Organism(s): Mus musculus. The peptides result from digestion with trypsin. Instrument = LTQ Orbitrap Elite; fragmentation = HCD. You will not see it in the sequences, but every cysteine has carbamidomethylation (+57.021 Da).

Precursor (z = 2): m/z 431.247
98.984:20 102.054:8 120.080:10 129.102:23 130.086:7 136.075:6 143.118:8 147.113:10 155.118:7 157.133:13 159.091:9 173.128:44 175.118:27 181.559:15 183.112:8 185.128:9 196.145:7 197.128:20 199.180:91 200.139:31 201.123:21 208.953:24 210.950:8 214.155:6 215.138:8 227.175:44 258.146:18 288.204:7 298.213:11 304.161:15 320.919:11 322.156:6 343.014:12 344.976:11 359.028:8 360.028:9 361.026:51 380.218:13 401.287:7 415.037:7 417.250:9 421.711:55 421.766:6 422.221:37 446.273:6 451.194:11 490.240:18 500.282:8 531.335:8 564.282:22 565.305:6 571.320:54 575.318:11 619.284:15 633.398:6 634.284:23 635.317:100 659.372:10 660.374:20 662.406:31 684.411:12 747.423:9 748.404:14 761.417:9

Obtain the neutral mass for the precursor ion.
860.479 Da = 2 × (m/z − 1.00728).

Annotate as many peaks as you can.
175.118 = y1 +R, 322.156 = y2 +M[Oxidation], 451.194 = y3 +E, 564.282 = y4 +I, 635.317 = y5 +A, 748.404 = y6 +L, 227.175 = b2 +IL, 298.213 = b3 +A, 500.282 = y4-64, 571.320 = y5-64, 199.180 = a2, 102.054 = immonium E

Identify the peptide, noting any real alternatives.
ILAIEM[Oxidation]R (almost certain, 99%)

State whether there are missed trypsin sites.
The peptide contains none.

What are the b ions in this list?
b2 and b3.

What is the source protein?
E3 ubiquitin-protein ligase RNF213 (Rnf213, E9Q555), residues 2364 to 2370.